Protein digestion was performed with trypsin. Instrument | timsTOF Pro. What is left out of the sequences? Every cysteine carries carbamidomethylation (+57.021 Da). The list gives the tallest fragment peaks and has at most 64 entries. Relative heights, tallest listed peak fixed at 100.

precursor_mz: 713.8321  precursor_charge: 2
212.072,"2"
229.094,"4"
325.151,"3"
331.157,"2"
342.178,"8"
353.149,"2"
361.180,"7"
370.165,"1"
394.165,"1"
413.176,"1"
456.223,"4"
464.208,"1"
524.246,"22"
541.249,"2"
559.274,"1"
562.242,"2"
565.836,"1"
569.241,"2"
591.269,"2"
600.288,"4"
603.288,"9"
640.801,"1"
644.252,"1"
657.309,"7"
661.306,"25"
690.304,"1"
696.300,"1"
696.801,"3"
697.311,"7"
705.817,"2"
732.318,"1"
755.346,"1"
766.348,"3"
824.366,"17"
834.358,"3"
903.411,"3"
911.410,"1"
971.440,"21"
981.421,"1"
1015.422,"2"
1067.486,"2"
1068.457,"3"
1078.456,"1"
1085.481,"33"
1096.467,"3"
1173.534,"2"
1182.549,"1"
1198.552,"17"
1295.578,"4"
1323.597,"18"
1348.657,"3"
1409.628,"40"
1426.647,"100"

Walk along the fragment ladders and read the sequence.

For precursor m/z 713.8321 and charge 2+: neutral mass 1425.650 Da.

Beginning at water plus a proton (19.018), read the y ions from the C-terminus:
y ion 361.180: +342.162 = a gap that fits R + W (order open)
y ion 524.246: +163.066 = Y
y ion 661.306: +137.060 = H
y ion 824.366: +163.060 = Y
y ion 971.440: +147.074 = F
y ion 1085.481: +114.041 = N
y ion 1198.552: +113.071 = L/I
Intact peptide (MH+) less the final y ion: 228.10 = a gap that fits D + L/I, or E + V, or M + P, or N + N (order open)

The b ions, taken from the N-terminus, build up from a proton (1.007):
b2 229.094: +228.087 = a gap that fits M + P, or N + N (order open)
b3 342.178: +113.084 = L/I
b4 456.223: +114.045 = N
b5 603.288: +147.065 = F
b6 766.348: +163.060 = Y
b7 903.411: +137.063 = H

Putting the steps together: {228.087}LNFYHY{342.162}. This is not a full sequence. L = Leu or Ile.

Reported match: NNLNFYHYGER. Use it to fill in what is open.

The gap of 228.087 is NN, calculated 228.086.
The gap of 342.162 is GER, calculated 342.165.
Its calculated mass is 1425.643 Da, and the precursor gives 1425.650.

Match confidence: secure, 99%
Assigned peaks: b2 = 229.09 | b3-17 = 325.15 | y5^2 = 331.16 | b3 = 342.18 | y3 = 361.18 | b4 = 456.22 | y4 = 524.25 | b9^2 = 562.24 | y9-17^2 = 591.27 | b5 = 603.29 | y5 = 661.31 | b6 = 766.35 | y6 = 824.37 | b7 = 903.41 | y7 = 971.44 | y8-18 = 1067.49 | y8-17 = 1068.46 | y8 = 1085.48 | y9 = 1198.55 | y10-17 = 1295.58 | prec = 1426.65